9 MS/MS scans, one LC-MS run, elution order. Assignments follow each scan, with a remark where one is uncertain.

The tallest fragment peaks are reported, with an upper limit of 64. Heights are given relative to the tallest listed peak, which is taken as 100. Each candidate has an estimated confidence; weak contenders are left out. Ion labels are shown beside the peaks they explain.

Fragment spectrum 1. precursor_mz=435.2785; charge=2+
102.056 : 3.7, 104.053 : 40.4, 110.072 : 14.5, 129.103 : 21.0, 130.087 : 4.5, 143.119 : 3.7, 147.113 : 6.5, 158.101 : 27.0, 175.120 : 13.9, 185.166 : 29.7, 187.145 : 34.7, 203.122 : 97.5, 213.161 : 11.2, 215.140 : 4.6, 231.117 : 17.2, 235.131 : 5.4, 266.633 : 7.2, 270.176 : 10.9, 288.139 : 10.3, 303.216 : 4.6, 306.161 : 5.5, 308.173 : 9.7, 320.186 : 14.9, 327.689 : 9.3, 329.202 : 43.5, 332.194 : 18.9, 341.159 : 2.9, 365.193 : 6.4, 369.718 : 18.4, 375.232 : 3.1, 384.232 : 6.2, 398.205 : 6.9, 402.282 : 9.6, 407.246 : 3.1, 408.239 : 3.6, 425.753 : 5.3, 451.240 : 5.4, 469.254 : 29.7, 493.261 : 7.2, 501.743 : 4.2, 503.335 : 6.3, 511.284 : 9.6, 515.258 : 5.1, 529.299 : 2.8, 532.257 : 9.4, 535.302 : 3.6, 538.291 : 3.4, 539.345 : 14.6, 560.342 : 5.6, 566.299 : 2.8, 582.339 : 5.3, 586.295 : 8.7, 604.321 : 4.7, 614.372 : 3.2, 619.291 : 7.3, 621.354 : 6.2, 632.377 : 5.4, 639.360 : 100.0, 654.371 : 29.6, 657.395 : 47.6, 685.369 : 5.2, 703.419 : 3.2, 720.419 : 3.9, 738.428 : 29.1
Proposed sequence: unassigned

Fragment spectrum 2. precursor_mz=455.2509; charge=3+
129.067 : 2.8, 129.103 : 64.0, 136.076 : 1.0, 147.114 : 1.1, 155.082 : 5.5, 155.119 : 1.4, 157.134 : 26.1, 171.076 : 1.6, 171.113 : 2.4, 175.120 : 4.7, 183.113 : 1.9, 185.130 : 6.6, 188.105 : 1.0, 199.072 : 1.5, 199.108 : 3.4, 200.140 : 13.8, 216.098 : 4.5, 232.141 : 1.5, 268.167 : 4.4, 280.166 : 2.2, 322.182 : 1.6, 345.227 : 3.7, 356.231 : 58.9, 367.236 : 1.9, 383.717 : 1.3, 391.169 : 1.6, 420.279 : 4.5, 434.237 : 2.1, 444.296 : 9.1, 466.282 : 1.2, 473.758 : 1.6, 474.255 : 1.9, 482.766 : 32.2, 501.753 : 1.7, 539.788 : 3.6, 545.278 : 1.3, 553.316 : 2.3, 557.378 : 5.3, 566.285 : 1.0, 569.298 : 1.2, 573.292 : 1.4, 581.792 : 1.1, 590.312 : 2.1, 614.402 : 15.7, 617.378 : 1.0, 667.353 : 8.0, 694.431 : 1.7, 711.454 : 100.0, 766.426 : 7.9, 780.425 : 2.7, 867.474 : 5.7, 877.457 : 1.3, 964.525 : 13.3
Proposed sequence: none found

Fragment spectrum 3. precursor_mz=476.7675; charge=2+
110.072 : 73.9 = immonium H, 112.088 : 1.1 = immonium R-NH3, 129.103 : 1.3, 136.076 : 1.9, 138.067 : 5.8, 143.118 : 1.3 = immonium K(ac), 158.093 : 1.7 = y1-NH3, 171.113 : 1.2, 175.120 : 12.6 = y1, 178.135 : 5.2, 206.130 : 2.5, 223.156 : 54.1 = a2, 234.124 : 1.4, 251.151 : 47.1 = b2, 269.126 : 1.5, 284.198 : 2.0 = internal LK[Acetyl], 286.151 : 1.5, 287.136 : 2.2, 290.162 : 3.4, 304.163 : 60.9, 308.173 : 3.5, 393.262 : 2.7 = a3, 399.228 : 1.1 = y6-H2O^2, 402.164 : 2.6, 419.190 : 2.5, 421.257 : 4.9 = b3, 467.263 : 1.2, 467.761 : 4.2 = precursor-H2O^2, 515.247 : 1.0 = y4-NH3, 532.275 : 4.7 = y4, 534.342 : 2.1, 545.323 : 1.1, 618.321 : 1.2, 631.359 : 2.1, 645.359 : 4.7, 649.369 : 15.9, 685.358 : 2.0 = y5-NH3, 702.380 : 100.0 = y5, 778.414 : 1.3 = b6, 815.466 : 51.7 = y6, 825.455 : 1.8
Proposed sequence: HLK[Acetyl]EDLR
Estimated confidence: 15%
Also possible: HLEK[Acetyl]DLR - 10%; none of these - 75%
These differ by one swap of neighbours.

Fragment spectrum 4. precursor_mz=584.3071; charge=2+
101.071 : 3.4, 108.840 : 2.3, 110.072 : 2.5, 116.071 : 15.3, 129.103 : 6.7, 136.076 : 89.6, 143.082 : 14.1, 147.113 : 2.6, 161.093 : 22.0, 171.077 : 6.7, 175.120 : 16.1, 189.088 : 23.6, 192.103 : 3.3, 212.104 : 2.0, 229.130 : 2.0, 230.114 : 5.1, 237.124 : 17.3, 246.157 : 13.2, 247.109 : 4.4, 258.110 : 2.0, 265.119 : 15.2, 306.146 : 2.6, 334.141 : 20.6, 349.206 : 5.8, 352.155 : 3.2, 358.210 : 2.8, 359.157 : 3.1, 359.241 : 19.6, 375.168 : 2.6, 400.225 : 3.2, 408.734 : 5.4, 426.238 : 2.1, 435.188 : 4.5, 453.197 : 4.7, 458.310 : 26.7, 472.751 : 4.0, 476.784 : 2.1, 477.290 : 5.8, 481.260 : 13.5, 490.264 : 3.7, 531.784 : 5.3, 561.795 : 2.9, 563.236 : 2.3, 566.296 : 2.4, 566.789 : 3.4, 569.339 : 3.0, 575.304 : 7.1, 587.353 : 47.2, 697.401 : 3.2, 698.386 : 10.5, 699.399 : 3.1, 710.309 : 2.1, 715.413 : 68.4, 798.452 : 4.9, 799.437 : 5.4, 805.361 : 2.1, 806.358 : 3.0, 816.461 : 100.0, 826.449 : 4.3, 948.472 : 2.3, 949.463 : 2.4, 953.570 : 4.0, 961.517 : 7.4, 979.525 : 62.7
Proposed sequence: no reliable match

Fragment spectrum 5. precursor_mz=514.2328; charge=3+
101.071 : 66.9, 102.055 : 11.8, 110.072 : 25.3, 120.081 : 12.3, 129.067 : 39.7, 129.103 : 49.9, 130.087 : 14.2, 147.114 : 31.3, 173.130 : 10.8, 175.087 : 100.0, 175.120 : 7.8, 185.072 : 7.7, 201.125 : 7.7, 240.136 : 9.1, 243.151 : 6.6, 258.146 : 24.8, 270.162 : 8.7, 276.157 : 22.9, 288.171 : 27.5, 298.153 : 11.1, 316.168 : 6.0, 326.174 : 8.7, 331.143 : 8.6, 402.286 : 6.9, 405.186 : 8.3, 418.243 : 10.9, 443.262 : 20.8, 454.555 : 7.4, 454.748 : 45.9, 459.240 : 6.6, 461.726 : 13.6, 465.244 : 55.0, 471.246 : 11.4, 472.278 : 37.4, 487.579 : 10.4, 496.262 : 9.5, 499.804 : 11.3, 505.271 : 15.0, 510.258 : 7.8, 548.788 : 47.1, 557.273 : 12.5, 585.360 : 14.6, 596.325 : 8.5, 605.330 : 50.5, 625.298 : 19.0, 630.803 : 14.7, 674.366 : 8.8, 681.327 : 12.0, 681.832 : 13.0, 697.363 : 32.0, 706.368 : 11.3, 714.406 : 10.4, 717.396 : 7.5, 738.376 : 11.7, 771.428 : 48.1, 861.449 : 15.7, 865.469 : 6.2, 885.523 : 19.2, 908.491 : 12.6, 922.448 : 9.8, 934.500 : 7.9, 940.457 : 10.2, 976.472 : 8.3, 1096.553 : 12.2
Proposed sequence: not identified

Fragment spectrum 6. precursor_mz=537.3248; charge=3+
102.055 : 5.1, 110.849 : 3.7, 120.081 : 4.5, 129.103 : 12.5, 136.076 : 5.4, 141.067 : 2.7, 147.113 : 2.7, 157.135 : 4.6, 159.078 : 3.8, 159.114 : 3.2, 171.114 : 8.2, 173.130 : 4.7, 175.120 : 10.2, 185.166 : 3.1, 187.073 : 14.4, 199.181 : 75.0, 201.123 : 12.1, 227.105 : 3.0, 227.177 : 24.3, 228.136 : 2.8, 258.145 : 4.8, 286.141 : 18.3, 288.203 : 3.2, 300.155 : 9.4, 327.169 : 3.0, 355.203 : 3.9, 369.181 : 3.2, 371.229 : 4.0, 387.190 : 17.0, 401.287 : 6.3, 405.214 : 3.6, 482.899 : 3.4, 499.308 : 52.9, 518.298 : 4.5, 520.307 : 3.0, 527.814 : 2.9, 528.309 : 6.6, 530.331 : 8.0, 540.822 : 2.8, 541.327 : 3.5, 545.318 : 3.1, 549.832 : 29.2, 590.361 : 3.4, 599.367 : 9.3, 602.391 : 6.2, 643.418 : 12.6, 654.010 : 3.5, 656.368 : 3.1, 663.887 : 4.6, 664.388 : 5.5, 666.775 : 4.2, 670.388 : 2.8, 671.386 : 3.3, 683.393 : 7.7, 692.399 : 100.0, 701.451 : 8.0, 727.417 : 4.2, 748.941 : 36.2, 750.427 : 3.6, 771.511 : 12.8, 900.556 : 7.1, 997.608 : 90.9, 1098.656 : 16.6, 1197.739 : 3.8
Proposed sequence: not identified

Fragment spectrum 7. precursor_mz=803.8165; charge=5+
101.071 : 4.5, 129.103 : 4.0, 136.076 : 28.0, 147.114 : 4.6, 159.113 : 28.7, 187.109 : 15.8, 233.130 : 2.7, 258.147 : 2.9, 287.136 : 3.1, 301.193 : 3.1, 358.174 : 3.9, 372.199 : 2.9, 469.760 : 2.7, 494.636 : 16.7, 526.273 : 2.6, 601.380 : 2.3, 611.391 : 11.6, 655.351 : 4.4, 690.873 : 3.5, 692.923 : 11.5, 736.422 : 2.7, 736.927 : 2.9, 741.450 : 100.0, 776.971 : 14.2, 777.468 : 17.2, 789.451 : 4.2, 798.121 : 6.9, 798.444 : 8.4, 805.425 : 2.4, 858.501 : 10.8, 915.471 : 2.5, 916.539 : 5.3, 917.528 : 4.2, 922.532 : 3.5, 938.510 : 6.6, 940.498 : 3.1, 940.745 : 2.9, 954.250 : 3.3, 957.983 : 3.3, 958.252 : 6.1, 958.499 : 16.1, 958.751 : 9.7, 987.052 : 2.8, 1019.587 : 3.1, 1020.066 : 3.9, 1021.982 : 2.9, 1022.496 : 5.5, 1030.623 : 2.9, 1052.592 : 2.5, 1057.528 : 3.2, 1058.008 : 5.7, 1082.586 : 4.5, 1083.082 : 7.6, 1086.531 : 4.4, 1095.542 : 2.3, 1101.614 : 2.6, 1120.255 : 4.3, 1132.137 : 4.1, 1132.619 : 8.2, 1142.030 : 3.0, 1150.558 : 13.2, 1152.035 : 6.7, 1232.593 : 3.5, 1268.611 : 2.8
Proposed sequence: unidentified

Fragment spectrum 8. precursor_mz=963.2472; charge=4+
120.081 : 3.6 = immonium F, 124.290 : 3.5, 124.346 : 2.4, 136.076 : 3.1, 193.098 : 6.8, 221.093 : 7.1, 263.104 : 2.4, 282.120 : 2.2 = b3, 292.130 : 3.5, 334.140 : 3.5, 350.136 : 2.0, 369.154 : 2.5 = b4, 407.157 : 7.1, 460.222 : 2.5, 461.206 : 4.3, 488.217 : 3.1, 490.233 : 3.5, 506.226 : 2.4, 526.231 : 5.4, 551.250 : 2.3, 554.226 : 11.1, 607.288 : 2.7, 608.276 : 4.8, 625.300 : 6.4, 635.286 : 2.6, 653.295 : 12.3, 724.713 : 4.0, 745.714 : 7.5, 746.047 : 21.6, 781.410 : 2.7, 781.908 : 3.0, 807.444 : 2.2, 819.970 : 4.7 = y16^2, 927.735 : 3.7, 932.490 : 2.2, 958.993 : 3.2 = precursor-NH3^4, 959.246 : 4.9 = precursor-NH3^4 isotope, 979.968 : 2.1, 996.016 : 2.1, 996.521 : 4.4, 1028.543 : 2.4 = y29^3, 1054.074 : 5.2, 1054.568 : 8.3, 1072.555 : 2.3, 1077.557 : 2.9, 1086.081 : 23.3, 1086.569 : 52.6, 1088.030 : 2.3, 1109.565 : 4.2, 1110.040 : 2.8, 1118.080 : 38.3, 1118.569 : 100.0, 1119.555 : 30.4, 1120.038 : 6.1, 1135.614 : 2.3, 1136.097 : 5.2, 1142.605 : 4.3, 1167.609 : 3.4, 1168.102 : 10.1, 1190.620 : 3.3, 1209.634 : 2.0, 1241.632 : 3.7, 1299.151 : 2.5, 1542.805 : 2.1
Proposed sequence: GSHSGPLMPVSMQQATPSRFDGPPRVVALGFQLAEGK
Estimated confidence: 30%
Also possible: none of these - 70%
Probable co-eluting peptide: GYADFVPM[Oxidation]GASTIPLRGSEDIM[Oxidation]WTIK, 3+, precursor 963.14. Ions: b2 221.093, b3 292.130, b4 407.157, b5 554.226, b6 653.295, y6 807.444

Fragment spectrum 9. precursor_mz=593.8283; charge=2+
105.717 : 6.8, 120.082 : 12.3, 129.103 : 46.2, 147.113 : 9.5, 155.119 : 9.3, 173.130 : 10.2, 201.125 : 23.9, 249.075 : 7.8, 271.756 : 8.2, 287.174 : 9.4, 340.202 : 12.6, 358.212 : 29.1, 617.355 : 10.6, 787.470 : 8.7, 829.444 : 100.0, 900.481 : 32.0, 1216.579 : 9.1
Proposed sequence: unidentified

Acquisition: Organism of origin: Desulfofundulus sp. TPOSR. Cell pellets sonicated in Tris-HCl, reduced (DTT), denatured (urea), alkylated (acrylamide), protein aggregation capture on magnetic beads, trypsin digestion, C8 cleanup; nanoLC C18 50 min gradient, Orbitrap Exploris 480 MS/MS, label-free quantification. Protein cleavage by trypsin. Mass spectrometer: Orbitrap Exploris 480. Fragmentation method: HCD.